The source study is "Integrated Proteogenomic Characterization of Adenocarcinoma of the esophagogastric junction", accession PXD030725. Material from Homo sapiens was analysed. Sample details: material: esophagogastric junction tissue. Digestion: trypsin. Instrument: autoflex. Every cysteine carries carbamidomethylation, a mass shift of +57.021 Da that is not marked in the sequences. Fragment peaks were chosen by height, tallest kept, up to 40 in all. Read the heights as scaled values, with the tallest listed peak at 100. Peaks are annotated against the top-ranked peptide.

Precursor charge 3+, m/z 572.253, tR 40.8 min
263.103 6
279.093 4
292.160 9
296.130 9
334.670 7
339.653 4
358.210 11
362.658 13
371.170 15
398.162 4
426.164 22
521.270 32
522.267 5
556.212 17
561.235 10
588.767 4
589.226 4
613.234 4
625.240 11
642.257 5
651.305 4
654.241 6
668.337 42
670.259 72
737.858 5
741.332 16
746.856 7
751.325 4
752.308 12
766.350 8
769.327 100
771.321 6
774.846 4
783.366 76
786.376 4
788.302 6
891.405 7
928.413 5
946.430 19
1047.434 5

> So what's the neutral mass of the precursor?
With 1.00728 as the proton mass, (m/z − 1.00728) × 3 = 1713.737 Da.

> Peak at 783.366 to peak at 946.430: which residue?
Observed difference: 163.064. Matching residue: tyrosine (Y). Residue mass: 163.063.

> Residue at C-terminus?
That is asparagine (N).

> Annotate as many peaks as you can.
263.103 internal-DF; 296.130 b3; 334.670 y5(2+); 358.210 y3; 426.164 internal-YDF; 521.270 y4; 556.212 b5; 589.226 b10-NH3(2+); 651.305 y5-NH3; 668.337 y5; 670.259 b6; 741.332 a7; 751.325 b7-H2O; 752.308 b7-NH3; 766.350 y6-NH3; 769.327 b7; 783.366 y6; 928.413 y7-H2O; 946.430 y7; 1047.434 b9

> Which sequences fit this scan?
GTHMENVYDFYKPN
Probability correct: 99%
Close rivals: none in contention